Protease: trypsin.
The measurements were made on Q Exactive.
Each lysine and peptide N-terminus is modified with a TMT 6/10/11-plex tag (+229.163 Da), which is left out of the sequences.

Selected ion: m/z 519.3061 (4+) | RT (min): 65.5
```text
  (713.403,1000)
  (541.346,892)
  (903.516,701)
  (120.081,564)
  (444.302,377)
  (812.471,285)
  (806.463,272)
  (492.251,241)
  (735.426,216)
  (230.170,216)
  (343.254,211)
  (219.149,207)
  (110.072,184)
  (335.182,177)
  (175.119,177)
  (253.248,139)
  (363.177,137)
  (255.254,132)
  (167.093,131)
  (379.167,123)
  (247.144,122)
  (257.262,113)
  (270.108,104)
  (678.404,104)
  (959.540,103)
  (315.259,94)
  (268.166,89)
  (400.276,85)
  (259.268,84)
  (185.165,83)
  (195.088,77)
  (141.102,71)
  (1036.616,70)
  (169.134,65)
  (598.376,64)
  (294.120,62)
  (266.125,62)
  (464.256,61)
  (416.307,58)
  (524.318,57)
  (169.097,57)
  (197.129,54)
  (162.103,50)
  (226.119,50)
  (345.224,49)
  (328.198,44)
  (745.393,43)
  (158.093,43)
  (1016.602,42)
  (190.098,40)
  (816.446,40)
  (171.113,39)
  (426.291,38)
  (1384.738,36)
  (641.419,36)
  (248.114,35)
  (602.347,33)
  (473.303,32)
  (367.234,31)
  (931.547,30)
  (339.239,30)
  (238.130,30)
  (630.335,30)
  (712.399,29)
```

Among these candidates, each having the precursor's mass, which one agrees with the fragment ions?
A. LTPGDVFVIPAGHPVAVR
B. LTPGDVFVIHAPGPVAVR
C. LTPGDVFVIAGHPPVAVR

A
In terms of matched b and y ions, the counts are 13 for A, 11 for B and 11 for C.

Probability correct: 99%
Explained peaks: 713.403 is b_5, 903.516 is y_9, 120.081 is immonium F, 444.302 is b_2, 812.471 is b_6, 806.463 is y_8, 735.426 is y_7, 230.170 is tag ion, 343.254 is b_1, 219.149 is internal VF-28, 110.072 is immonium H, 175.119 is y_1, 363.177 is internal PAGH, 167.093 is internal GH-28, 247.144 is internal VF, 270.108 is internal PGD, 678.404 is y_6, 959.540 is b_7, 315.259 is a_1, 268.166 is internal PVA, 195.088 is internal GH, 141.102 is internal PA-28, 169.134 is internal PV-28, 598.376 is b_4, 266.125 is internal AGH, 416.307 is a_2, 524.318 is y_5-17, 169.097 is internal PA, 197.129 is internal PV, 226.119 is internal PAG, 345.224 is y_3, 328.198 is y_3-17, 158.093 is y_1-17, 1016.602 is y_10, 171.113 is internal VA, 426.291 is b_2-18, 367.234 is internal PVAV, 931.547 is a_7